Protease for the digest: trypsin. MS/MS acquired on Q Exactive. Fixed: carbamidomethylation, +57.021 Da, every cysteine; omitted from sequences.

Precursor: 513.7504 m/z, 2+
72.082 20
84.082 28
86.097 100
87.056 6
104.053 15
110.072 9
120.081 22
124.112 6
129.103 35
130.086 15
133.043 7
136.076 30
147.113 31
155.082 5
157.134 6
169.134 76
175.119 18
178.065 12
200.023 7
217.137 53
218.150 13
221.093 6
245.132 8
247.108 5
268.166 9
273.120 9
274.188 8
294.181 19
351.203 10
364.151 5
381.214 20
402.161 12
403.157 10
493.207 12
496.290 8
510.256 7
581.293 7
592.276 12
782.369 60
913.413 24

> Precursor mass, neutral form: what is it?
Multiplying (m/z − 1.00728) by 2 gives a neutral mass of 1025.486 Da.

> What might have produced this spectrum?
1. IMSNAEYAK - 0.99

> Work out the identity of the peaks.
imm K-NH3 84.082, imm L/I 86.097, imm N 87.056, imm M 104.053, y1-H2O 129.103, y1-NH3 130.086, imm Y 136.076, y1 147.113, a2 217.137, y2 218.150, b2 245.132, internal SNA 273.120, internal AEY 364.151, y3 381.214, internal SNAE 402.161, y4 510.256, y5 581.293, y7 782.369, y8 913.413

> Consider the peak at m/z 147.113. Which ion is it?
The peak at m/z 147.113 is the ion y1, which here means the last residue (K), charge 1+.

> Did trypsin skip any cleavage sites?
No missed cleavages.

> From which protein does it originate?
FCD domain protein (FUT82_00950, A0A0B7GVW6, Treponema phagedenis), residues 102 to 110 (not unique: other genes encoding it, 1).

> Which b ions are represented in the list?
b2.